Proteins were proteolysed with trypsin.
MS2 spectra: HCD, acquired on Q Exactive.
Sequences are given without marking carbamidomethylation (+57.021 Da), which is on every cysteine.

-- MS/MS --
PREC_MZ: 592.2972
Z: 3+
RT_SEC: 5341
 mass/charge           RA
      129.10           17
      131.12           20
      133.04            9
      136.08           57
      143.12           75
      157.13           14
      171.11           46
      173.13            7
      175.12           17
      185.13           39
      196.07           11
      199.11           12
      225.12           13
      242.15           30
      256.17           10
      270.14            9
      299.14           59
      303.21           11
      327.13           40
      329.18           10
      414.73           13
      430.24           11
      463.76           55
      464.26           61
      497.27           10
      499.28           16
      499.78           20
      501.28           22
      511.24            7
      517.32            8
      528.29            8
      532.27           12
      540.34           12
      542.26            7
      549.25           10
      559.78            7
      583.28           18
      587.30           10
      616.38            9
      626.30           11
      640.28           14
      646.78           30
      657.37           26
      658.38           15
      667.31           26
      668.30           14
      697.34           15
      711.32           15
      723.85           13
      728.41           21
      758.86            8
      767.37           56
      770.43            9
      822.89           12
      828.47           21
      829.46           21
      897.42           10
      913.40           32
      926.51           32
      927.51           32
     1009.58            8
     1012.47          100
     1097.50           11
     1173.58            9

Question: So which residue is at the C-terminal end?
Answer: Lysine, symbol K.

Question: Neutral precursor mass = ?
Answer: It comes to 1773.870 Da, via (m/z − 1.00728) × 3.

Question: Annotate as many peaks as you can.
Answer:
- y1-H2O, 129.10
- immonium C(cam), 133.04
- b2-NH3, 225.12
- b2, 242.15
- y2, 303.21
- b3, 329.18
- y7^2, 414.73
- y11^2, 587.30
- y5, 616.38
- y12^2, 667.31
- y13^2, 723.85
- y14-NH3^2, 758.86
- y14^2, 767.37
- y15-NH3^2, 822.89
- y11, 1173.58

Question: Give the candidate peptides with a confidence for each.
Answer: LQSLCSGNSPDVVDRK
Match confidence: 99%
Other candidates: -

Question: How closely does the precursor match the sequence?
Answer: The deviation from the calculated m/z of 592.2966 is +1.0 ppm.

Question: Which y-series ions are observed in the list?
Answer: y2, y5, y7, y11, y12, y13 and y14.

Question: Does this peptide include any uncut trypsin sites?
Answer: Missed sites: 1, after R15.

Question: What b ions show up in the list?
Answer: b2 and b3.